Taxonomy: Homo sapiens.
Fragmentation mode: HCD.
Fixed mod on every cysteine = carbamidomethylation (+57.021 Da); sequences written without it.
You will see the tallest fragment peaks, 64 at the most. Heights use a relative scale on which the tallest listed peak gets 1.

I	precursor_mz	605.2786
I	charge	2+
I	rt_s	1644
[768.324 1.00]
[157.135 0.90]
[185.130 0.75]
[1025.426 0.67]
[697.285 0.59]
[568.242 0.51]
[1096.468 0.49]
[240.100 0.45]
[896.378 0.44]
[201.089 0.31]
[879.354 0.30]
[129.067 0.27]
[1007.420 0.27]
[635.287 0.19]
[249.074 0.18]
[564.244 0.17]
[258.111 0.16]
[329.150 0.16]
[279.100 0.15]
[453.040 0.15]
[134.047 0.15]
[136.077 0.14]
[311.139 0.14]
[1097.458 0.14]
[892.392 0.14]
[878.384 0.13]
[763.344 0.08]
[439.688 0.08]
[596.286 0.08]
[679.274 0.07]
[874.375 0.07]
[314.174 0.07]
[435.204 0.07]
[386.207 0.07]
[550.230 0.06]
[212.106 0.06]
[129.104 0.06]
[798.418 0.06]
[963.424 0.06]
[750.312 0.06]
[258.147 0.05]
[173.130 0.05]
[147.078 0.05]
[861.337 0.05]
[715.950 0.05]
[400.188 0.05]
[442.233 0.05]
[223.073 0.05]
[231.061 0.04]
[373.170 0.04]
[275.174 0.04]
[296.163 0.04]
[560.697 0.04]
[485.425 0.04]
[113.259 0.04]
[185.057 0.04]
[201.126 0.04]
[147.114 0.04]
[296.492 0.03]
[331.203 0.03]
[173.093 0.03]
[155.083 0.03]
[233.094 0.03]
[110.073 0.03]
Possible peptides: {"LAEQAERYDD": "very high, 99%"}
Formula: C50H76N14O21
Calculated mass: 1208.5309 Da
Precursor mass error: +9.7 ppm
Explained intensity: 79%
Bond coverage: 9 of 9
Precursor neutral mass: 1208.543 Da
Residues whose order the peaks leave open: none
Marked peaks: 134.047 -> y1, 136.077 -> immonium Y, 157.135 -> a2, 173.093 -> internal AE-CO, 185.130 -> b2, 201.089 -> internal AE, 231.061 -> y2-H2O, 240.100 -> internal EQ-H2O, 249.074 -> y2, 258.111 -> internal EQ, 279.100 -> internal YD, 296.163 -> b3-H2O, 311.139 -> internal AEQ-H2O, 314.174 -> b3, 329.150 -> internal AEQ, 400.188 -> internal AEQA, 435.204 -> internal RYD, 439.688 -> y7-H2O^2, 442.233 -> b4, 550.230 -> y4-H2O, 564.244 -> internal ERYD, 568.242 -> y4, 679.274 -> y5-H2O, 697.285 -> y5, 750.312 -> y6-H2O, 768.324 -> y6, 798.418 -> b7, 879.354 -> y7-NH3, 896.378 -> y7, 1007.420 -> y8-H2O, 1025.426 -> y8, 1096.468 -> y9